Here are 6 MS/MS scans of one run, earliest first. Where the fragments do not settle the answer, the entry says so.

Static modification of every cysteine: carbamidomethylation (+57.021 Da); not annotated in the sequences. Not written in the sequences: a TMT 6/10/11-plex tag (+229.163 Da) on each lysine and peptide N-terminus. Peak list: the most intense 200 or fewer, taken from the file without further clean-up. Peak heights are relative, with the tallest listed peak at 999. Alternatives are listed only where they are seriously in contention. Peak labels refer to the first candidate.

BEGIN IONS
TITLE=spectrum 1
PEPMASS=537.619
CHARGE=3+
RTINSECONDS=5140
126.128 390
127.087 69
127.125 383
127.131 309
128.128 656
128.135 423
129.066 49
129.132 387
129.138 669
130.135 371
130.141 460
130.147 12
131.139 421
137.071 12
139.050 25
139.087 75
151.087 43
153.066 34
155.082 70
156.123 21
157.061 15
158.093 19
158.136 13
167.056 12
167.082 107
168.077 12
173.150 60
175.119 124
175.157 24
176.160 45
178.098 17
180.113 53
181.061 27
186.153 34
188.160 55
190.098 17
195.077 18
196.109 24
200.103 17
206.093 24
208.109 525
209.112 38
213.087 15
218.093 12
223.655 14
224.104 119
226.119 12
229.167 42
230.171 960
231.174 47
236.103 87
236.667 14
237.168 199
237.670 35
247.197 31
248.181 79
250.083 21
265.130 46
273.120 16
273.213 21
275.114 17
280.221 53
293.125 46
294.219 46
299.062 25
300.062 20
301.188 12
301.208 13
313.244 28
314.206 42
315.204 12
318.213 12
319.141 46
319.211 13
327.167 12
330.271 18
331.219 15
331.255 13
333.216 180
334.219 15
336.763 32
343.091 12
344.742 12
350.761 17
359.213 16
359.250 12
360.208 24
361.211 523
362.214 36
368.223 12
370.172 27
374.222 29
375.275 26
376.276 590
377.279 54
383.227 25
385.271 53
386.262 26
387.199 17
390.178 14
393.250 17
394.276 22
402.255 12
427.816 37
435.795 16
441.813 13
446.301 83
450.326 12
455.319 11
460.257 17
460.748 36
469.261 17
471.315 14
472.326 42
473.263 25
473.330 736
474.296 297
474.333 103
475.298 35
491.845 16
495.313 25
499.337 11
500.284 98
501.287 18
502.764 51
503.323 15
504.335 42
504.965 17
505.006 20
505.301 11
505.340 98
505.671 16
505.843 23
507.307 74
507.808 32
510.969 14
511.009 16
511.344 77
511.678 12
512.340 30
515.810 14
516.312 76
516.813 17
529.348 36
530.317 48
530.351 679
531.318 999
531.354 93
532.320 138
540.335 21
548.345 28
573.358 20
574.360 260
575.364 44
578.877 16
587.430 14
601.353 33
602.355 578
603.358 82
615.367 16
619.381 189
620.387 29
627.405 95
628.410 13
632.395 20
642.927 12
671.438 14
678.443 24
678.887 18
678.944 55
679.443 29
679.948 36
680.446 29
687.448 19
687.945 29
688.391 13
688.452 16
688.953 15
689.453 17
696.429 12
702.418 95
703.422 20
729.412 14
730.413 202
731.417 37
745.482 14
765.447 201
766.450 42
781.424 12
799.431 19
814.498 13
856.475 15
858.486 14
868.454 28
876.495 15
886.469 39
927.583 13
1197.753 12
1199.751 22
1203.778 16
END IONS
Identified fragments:
  126.128 reporter
  127.087 int PG-CO
  127.125 reporter
  127.131 reporter
  128.128 reporter
  128.135 reporter
  129.066 int GA
  129.132 reporter
  129.138 reporter
  130.135 reporter
  130.141 reporter
  130.147 reporter
  131.139 reporter
  155.082 int PG
  200.103 int AQ
  230.171 cleaved tag
  231.174 cleaved tag isotope
  237.168 y2²⁺
  237.670 y2²⁺ isotope
  314.206 y4²⁺
  333.216 a1
  334.219 a1 isotope
  359.250 y1-NH3
  361.211 b1
  362.214 b1 isotope
  376.276 y1
  377.279 y1 isotope
  446.301 a2
  455.319 y2-H2O
  473.330 y2
  474.296 b2
  474.333 y2 isotope
  475.298 b2 isotope
  503.323 a3
  512.340 y3-H2O
  530.351 y3
  531.318 b3
  531.354 y3 isotope
  532.320 b3 isotope
  574.360 a4
  575.364 a4 isotope
  602.355 b4
  603.358 b4 isotope
  627.405 y4
  628.410 y4 isotope
  696.429 y5-H3PO4
  702.418 a5
  703.422 a5 isotope
  730.413 b5
  731.417 b5 isotope
  799.431 b6-H2O
  886.469 b7-H3PO4
Peptide: MIGAQSS[+79.9663]PGPK
P(correct): 65%
Next best: MIGAQS[+79.9663]SPGPK (35%)
Taxon: Mus musculus | Precursor neutral mass: 1609.835 Da

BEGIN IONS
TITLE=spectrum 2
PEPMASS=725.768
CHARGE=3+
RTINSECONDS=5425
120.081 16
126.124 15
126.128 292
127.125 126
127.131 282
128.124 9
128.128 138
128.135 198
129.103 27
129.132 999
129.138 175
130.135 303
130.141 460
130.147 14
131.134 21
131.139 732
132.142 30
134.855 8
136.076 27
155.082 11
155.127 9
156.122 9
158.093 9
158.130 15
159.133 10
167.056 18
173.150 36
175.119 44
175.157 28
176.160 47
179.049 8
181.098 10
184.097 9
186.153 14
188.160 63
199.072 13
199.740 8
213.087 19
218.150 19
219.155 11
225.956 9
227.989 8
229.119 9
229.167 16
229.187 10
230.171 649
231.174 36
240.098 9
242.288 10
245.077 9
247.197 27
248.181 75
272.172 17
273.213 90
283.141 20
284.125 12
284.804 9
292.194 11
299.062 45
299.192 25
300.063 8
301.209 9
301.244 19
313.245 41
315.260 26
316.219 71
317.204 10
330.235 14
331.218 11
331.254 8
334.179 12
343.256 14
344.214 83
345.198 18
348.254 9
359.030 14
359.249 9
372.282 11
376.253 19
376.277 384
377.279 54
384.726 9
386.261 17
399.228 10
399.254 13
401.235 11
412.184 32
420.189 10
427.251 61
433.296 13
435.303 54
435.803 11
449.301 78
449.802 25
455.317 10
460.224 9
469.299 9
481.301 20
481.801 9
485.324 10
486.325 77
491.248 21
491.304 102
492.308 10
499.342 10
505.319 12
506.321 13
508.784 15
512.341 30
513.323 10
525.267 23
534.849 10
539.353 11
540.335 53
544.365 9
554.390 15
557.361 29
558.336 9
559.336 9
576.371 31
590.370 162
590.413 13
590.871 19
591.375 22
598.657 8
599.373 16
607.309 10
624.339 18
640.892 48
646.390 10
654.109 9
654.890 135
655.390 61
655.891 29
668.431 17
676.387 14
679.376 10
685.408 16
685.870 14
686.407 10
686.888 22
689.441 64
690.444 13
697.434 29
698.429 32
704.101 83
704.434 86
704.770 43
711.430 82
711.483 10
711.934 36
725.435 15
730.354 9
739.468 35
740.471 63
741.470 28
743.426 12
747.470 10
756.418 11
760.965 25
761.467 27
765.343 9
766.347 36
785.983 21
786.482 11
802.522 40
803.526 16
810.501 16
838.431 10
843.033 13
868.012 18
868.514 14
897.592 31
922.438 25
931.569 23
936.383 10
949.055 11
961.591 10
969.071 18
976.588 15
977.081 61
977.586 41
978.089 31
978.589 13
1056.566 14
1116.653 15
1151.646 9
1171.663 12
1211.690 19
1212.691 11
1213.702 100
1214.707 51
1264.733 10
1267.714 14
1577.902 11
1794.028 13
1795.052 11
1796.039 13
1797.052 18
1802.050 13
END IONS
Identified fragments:
  126.124 reporter
  126.128 reporter
  127.125 reporter
  127.131 reporter
  128.124 reporter
  128.128 reporter
  128.135 reporter
  129.132 reporter
  129.138 reporter
  130.135 reporter
  130.141 reporter
  130.147 reporter
  131.134 reporter
  131.139 reporter
  132.142 reporter isotope
  230.171 cleaved tag
  231.174 cleaved tag isotope
  283.141 int PGQ
  316.219 a1
  344.214 b1
  359.249 y1-NH3
  376.277 y1
  377.279 y1 isotope
  412.184 int PGQE
  427.251 b2-CH4SO
  481.301 b4²⁺
  481.801 b4²⁺ isotope
  491.248 b2
  491.304 y2
  492.308 y2 isotope
  512.341 int KPG
  525.267 int PGQEL
  540.335 b3-CH4SO
  558.336 b6²⁺
  590.370 y3
  591.375 y3 isotope
  624.339 int PGQELV
  686.888 b8²⁺
  689.441 y4
  690.444 y4 isotope
  704.101 p-CH4SO³⁺
  704.434 p-CH4SO³⁺ isotope
  704.770 p-CH4SO³⁺ 2nd isotope
  725.435 p³⁺
  743.426 b9²⁺
  785.983 y10²⁺
  786.482 y10²⁺ isotope
  802.522 y5
  803.526 y5 isotope
  897.592 b4-CH4SO
  931.569 y6
  961.591 b4
  1116.653 y8
  1213.702 y9
  1214.707 y9 isotope
Peptide: NM[+15.9949]IKPGQELVVDK selected as M+1
P(correct): 99%
Share of listed intensity explained: 68% | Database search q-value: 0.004 | Taxon: Staphylococcus aureus | Precursor neutral mass: 2174.282 Da (M+1 peak)

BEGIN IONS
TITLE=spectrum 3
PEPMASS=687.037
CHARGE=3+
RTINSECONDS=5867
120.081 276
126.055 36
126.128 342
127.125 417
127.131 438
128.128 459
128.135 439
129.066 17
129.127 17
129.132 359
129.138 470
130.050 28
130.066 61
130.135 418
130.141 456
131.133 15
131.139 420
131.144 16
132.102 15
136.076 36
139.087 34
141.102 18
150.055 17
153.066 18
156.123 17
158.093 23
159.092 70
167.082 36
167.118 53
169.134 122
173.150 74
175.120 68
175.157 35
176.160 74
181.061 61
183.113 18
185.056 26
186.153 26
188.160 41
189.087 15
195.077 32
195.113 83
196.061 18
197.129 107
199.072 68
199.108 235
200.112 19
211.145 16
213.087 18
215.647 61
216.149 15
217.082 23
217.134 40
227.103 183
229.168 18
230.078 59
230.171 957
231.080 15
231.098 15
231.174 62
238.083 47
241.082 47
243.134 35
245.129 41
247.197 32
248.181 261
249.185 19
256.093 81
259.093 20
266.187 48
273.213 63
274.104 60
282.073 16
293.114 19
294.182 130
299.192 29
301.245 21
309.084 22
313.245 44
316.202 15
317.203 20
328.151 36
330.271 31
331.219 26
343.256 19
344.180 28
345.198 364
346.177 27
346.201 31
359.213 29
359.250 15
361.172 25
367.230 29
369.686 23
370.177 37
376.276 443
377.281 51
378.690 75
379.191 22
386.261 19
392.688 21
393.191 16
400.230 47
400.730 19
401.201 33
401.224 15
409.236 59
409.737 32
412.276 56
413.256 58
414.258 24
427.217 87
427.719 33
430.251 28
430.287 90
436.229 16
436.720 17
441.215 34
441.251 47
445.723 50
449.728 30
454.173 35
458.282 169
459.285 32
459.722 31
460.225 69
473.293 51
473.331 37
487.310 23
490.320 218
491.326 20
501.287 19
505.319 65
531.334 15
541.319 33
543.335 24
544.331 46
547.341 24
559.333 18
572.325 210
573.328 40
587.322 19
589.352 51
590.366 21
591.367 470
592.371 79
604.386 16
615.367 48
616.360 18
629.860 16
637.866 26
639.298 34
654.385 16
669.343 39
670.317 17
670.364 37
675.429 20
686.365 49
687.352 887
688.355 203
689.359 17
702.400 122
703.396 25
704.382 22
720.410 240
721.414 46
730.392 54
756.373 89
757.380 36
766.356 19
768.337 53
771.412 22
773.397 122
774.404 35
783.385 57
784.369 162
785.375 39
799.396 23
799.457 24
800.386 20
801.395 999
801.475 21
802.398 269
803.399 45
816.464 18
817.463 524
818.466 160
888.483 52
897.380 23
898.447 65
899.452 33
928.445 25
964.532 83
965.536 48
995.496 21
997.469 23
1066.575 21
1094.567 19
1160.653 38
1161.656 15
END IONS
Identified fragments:
  120.081 imm(F)
  126.128 reporter
  127.125 reporter
  127.131 reporter
  128.128 reporter
  128.135 reporter
  129.127 reporter
  129.132 reporter
  129.138 reporter
  130.135 reporter
  130.141 reporter
  131.133 reporter
  131.139 reporter
  131.144 reporter
  167.118 int PP-CO
  169.134 int PV-CO
  195.113 int PP
  197.129 int PV
  199.108 int PE-CO
  200.112 int PE-CO isotope
  213.087 int ET-H2O
  217.134 int FP-CO
  227.103 int PE
  230.078 int ND
  230.171 cleaved tag
  231.080 int ND isotope
  231.098 int ET
  231.174 cleaved tag isotope
  245.129 int FP
  294.182 int PPV
  317.203 a1
  328.151 int PET
  345.198 b1
  346.201 b1 isotope
  359.250 y1-NH3
  376.276 y1
  377.281 y1 isotope
  400.230 y5-H2O²⁺
  400.730 y5-H2O²⁺ isotope
  409.236 y5²⁺
  409.737 y5²⁺ isotope
  430.287 a2
  441.251 int PPVF
  458.282 b2
  459.285 b2 isotope
  473.293 y2-NH3
  490.320 y2
  491.326 y2 isotope
  544.331 a3
  572.325 b3
  573.328 b3 isotope
  591.367 y3
  592.371 y3 isotope
  669.343 b4-H2O
  702.400 y4-H2O
  703.396 y4-H2O isotope
  720.410 y4
  721.414 y4 isotope
  773.397 a5
  774.404 a5 isotope
  783.385 b5-H2O
  784.369 b5-NH3
  785.375 b5-NH3 isotope
  799.457 y5-H2O
  801.395 b5
  802.398 b5 isotope
  803.399 b5 2nd isotope
  817.463 y5
  818.466 y5 isotope
  898.447 b6
  899.452 b6 isotope
  964.532 y6
  965.536 y6 isotope
  995.496 b7
  1066.575 a8
  1094.567 b8
  1160.653 y8
  1161.656 y8 isotope
Peptide: DINDNPPVFPETNK selected as M+1
P(correct): 99%
Share of listed intensity explained: 70% | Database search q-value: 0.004 | Taxon: Mus musculus | Precursor neutral mass: 2058.089 Da (M+1 peak)

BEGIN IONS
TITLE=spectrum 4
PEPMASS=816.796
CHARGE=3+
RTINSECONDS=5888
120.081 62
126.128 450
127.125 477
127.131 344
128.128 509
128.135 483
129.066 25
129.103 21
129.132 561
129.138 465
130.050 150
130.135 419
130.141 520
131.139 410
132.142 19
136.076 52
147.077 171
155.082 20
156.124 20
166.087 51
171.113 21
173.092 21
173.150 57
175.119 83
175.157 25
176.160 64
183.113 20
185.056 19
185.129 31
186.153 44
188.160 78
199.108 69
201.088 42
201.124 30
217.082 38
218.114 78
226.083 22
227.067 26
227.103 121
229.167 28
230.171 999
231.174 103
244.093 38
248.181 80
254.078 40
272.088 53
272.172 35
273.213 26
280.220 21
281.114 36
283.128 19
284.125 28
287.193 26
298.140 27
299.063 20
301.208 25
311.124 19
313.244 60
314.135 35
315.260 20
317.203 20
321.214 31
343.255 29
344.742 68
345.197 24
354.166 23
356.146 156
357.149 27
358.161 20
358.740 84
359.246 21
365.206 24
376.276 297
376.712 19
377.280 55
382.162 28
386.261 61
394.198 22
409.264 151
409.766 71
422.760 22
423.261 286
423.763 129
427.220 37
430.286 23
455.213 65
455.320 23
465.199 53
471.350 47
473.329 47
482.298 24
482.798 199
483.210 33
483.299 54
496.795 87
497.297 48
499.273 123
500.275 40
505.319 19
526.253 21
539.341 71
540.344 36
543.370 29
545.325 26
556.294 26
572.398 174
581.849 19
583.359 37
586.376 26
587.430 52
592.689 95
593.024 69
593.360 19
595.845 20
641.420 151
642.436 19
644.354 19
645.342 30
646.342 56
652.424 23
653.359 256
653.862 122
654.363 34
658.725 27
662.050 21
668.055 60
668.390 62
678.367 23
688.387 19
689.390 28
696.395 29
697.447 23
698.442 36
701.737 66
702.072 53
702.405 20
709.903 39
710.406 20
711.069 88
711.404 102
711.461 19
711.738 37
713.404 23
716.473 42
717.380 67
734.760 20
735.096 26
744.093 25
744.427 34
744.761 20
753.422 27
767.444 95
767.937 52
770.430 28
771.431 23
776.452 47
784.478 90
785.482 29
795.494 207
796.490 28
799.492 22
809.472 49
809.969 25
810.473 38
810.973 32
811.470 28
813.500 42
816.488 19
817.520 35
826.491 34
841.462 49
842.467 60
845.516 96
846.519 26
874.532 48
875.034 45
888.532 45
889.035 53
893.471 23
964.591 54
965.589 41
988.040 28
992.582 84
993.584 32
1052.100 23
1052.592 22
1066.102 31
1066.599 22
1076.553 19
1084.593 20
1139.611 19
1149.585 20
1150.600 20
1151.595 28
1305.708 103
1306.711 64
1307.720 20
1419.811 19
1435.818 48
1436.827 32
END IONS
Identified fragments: no assignments
Peptide: not identified
Precursor neutral mass: 2447.366 Da

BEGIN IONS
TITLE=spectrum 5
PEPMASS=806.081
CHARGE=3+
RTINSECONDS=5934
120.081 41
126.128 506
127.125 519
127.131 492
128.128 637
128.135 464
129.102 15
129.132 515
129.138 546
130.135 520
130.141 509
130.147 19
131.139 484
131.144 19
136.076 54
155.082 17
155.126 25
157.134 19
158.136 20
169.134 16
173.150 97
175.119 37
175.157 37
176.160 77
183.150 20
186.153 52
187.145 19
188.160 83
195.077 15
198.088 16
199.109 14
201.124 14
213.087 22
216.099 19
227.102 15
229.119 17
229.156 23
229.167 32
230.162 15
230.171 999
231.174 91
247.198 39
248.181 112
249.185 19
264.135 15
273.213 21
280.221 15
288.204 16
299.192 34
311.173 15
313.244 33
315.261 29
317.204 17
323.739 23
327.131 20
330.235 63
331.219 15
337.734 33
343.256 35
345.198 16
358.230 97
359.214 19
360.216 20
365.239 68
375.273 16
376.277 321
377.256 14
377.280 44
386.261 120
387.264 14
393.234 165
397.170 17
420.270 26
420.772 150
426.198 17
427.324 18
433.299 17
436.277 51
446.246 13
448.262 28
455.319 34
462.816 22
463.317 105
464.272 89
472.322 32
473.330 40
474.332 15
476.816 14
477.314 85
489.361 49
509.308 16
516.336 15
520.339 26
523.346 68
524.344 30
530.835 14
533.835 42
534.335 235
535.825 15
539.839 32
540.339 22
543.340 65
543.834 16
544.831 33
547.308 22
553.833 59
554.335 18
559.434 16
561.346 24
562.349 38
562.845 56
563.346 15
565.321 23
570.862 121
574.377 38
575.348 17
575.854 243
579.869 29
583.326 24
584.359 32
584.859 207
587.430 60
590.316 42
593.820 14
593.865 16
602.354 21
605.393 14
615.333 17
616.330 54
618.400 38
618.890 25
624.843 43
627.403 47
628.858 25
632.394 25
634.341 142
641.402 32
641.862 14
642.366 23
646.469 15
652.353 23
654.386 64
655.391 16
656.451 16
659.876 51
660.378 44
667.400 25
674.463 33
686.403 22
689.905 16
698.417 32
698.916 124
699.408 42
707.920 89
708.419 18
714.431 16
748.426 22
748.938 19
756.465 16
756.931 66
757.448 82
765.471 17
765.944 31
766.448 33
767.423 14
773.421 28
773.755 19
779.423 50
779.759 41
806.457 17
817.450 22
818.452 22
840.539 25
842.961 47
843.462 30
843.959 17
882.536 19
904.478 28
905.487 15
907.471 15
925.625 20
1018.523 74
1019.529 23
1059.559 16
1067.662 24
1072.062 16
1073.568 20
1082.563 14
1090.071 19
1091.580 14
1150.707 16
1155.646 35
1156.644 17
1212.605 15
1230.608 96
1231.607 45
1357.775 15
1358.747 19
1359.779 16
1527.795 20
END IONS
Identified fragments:
  120.081 imm(F)
  126.128 reporter
  127.125 reporter
  127.131 reporter
  128.128 reporter
  128.135 reporter
  129.132 reporter
  129.138 reporter
  130.135 reporter
  130.141 reporter
  130.147 reporter
  131.139 reporter
  131.144 reporter
  136.076 imm(Y)
  230.171 cleaved tag
  231.174 cleaved tag isotope
  327.131 int PN[+0.9840]N
  365.239 a1
  376.277 y1
  377.280 y1 isotope
  393.234 b1
  436.277 a2
  464.272 b2
  523.346 y2
  524.344 y2 isotope
  544.831 b6-H2O²⁺
  547.308 b3-H2O
  553.833 b6²⁺
  554.335 b6²⁺ isotope
  565.321 b3
  634.341 b4-H2O
  652.353 b4
  654.386 y3
  655.391 y3 isotope
  659.876 b8²⁺
  660.378 b8²⁺ isotope
  667.400 int PKPN[+0.9840]
  773.421 p-H3PO4³⁺
  773.755 p-H3PO4³⁺ isotope
  817.450 y4
  818.452 y4 isotope
  1212.605 y8-H3PO4
Peptide: YATSPKPN[+0.9840]NS[+79.9663]YMFK
P(correct): 70%
Next best: YATS[+79.9663]PKPNNSYMFK selected as M+1 (10%); YATSPKPNN[+0.9840]S[+79.9663]YMFK (5%)
Taxon: Mus musculus | Precursor neutral mass: 2415.221 Da

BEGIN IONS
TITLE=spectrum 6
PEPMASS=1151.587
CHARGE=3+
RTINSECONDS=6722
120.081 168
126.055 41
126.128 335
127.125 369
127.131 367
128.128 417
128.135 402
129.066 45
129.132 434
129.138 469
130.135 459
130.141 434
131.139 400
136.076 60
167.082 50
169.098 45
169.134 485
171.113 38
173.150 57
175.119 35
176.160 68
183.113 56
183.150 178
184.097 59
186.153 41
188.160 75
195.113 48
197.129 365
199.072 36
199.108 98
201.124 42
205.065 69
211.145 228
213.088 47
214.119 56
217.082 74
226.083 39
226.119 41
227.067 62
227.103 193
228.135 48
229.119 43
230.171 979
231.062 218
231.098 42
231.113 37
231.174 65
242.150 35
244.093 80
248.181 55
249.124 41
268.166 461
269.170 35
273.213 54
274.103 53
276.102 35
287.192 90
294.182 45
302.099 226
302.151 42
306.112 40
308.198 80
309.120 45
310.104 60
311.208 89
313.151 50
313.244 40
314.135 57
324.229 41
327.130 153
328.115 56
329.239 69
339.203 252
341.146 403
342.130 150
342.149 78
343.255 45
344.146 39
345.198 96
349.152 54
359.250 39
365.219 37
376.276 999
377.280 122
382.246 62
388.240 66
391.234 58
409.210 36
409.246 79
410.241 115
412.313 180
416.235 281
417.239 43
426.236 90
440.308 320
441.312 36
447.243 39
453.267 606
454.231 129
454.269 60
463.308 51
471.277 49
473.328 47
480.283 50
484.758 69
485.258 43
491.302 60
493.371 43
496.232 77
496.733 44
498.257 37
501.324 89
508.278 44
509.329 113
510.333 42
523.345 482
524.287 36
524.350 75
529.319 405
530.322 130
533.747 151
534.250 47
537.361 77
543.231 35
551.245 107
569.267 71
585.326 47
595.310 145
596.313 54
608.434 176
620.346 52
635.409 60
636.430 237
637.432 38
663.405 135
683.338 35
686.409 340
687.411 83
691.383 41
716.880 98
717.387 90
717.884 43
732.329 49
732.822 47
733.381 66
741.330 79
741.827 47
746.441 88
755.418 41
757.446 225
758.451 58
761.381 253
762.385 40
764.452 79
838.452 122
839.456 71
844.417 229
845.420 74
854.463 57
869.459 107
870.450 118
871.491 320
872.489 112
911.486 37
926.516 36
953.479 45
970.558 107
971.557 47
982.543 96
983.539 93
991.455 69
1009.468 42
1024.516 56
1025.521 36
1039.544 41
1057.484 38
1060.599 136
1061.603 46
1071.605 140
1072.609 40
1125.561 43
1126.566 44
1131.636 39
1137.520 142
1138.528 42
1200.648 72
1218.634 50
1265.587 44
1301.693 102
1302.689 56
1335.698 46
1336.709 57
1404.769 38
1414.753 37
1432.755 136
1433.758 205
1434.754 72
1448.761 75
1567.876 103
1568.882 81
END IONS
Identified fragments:
  120.081 imm(F)
  126.128 reporter
  127.125 reporter
  127.131 reporter
  128.128 reporter
  128.135 reporter
  129.132 reporter
  129.138 reporter
  130.135 reporter
  130.141 reporter
  131.139 reporter
  136.076 imm(Y)
  214.119 int AAA
  230.171 cleaved tag
  242.150 int VAA
  268.166 int PVA
  269.170 int PVA isotope
  276.102 int M[+15.9949]GA
  287.192 b1
  306.112 int TM[+15.9949]G
  339.203 int PVAA
  349.152 int NAY
  359.250 y1-NH3
  376.276 y1
  377.280 y1 isotope
  410.241 int PVAAA
  453.267 b3-H3PO4
  454.269 b3-H3PO4 isotope
  523.345 y2
  524.350 y2 isotope
  551.245 b3
  663.405 b5-H3PO4
  686.409 y3
  687.411 y3 isotope
  733.381 a5
  757.446 y4
  758.451 y4 isotope
  761.381 b5
  762.385 b5 isotope
  764.452 b6-H3PO4
  844.417 b6-H2O
  845.420 b6-H2O isotope
  854.463 y5-NH3
  871.491 y5
  872.489 y5 isotope
  911.486 b7-H3PO4
  970.558 y6
  971.557 y6 isotope
  991.455 b7-H2O
  1009.468 b7
  1039.544 b9-H3PO4
  1071.605 y7
  1072.609 y7 isotope
  1137.520 b9
  1138.528 b9 isotope
  1200.648 y8
  1265.587 b10
  1301.693 y9
  1302.689 y9 isotope
  1448.761 y10
Peptide: GPS[+79.9663]PLTM[+15.9949]GAQDTLPVAAAFTETVNAYFK selected as M+1
P(correct): 99%
Share of listed intensity explained: 50% | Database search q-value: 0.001 | Taxon: Mus musculus | Precursor neutral mass: 3451.739 Da (M+1 peak)

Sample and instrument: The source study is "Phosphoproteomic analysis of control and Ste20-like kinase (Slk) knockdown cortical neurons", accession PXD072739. Organism(s): Mus musculus. Sample details: material: cultured cortical neurons; time: 14-15 days in vitro; medium: Basal Medium Eagle with B-27, FBS, glucose, L-glutamine; extract: phosphopeptide enrichment; mixed conditions: control vector (channels 126-128C) and Slk knockdown shRNA (channels 129N-131). Digestion of the proteins employed trypsin. MS/MS on Q Exactive, fragmentation by HCD.